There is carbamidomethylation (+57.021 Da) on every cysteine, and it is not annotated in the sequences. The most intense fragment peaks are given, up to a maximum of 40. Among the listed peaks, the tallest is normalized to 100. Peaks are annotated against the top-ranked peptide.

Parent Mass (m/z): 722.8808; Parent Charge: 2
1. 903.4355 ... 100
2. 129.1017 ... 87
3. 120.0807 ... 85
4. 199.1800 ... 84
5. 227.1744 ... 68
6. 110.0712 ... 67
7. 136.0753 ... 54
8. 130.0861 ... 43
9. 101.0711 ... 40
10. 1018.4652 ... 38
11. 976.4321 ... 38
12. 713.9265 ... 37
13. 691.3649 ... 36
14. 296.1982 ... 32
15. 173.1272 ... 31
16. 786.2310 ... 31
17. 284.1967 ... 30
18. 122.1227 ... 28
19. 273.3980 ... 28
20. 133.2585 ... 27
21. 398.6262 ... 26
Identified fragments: 691.3649 = y6; 903.4355 = y8; 1018.4652 = y9; 227.1744 = b2; 129.1017 = y1-H2O; 130.0861 = y1-NH3; 296.1982 = b3-H2O; 199.1800 = a2
Best match: ILSLDPDSTLENK
Confidence in the match: strong
Other possibilities: none found
Monoisotopic mass: 1443.7457 Da; Explained intensity: 48%; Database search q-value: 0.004; Protein's organism: Aspergillus brasiliensis; Stretches of unproven order: S3-L4, P6-D7, S8-K13

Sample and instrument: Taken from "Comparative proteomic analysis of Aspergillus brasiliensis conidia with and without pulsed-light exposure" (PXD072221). The sample originates from Aspergillus brasiliensis CBS 101740. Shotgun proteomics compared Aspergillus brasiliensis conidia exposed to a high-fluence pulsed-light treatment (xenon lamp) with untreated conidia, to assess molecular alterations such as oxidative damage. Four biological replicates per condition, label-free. Experimental condition: strain: CBS 101740; material: conidia; treatment: untreated control; dose: 0 J/cm2. The peptides come from proteins digested with trypsin. Instrument of acquisition: Q Exactive HF.